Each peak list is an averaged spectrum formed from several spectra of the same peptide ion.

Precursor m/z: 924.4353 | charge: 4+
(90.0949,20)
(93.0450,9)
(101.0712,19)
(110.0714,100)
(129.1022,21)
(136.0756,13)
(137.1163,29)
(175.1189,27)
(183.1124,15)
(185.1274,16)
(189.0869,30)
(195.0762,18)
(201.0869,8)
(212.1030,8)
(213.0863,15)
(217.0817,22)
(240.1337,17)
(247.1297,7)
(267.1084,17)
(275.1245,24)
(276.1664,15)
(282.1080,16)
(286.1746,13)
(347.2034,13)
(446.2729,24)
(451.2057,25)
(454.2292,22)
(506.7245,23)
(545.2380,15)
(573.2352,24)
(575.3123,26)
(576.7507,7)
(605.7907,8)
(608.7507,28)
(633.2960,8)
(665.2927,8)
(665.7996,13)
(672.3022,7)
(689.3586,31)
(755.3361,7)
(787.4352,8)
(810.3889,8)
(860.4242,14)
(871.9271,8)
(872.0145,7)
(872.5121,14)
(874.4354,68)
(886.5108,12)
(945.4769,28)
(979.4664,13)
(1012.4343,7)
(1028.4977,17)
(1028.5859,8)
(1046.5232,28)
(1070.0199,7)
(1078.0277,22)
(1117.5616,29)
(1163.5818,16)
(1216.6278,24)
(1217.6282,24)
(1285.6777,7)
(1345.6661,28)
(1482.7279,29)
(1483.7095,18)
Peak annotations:
175.1189: y1+
276.1664: y2+
347.2034: y3+
446.2729: y4+
575.3123: y5+
689.3586: y6+
874.4354: y8+
945.4769: y9+
1046.5232: y10+
1117.5616: y11+
1216.6278: y12+
1345.6661: y13+
1482.7279: y14+
810.3889: y15++
1028.4977: y19++
1078.0277: y20++
189.0869: int(SE-CO)
201.0869: int(EA)
217.0817: int(SE)
247.1297: int(HH-CO)
267.1084: int(HE)
275.1245: int(HH)
101.0712: imm Q
110.0714: imm H
1217.6282: y12+ iso1
1483.7095: y14+ iso1
Assignment: RSEM[Oxidation]CLVM[Oxidation]EQMGLVVEAHHHEVATAGQNEVATR (confidence 40%); RSEMCLVM[Oxidation]EQM[Oxidation]GLVVEAHHHEVATAGQNEVATR (confidence 35%); RSEM[Oxidation]CLVMEQM[Oxidation]GLVVEAHHHEVATAGQNEVATR (confidence 20%)
These differ only in where the modification sits.
Protein's organism: Escherichia coli

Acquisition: The sample was obtained from Escherichia coli. The method of fragmentation was HCD.